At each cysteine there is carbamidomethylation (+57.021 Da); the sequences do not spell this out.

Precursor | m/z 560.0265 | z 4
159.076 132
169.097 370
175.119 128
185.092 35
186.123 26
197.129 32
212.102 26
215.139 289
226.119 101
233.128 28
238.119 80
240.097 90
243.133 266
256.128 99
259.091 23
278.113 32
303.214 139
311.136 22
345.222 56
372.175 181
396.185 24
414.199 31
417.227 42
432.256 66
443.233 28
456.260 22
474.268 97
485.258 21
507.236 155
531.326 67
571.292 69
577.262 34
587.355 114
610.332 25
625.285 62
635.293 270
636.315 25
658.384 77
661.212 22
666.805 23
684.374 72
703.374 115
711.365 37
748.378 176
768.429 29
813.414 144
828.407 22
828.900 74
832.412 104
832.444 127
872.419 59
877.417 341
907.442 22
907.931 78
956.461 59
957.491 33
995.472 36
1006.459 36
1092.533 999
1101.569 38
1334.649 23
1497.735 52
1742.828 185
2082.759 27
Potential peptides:
#1 ASPAPASSAYNKPYEGDVEKR: 99%
Chemical formula: C97H149N27O34
Calculated mass: 2236.0760 Da
Matched intensity: 37%
Bond coverage: 14 of 20
Protein match: Transcription elongation factor (SMACR_05797, A0A8S8ZIT1)
Location: 103-123
Measured neutral mass: 2236.077 Da
Order not shown by the fragments: A1-S2, A4-P5, S8-A9, Y10-K12, G16-D17
Marked peaks: y1 = 175.119, y2 = 303.214, y3 = 432.256, y4 = 531.326, y6 = 703.374, y7 = 832.412, y8 = 995.472, y9 = 1092.533, y12 = 1497.735, y14^2+ = 828.407, y15 = 1742.828, y16^2+ = 907.442, b2 = 159.076, b3 = 256.128, b3-H2O = 238.119, int(PASSA) = 414.199, int(PASSAY) = 577.262
Likely co-fragmented peptide: EQAQQHGNQALEGLR (3+, m/z 560.28): y3 = 345.222, y4 = 474.268, y5 = 587.355, y6 = 658.384

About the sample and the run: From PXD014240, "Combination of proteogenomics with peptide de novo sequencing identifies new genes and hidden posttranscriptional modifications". The analysed material came from Sordaria macrospora. Experimental condition: strain: R19027 (wild type); genotype: wild type; genome: PRJNA391581; material: mycelium; time: 7 days; medium: BMM liquid medium; method: trypsin digestion, pH 8. The proteins underwent trypsin digestion.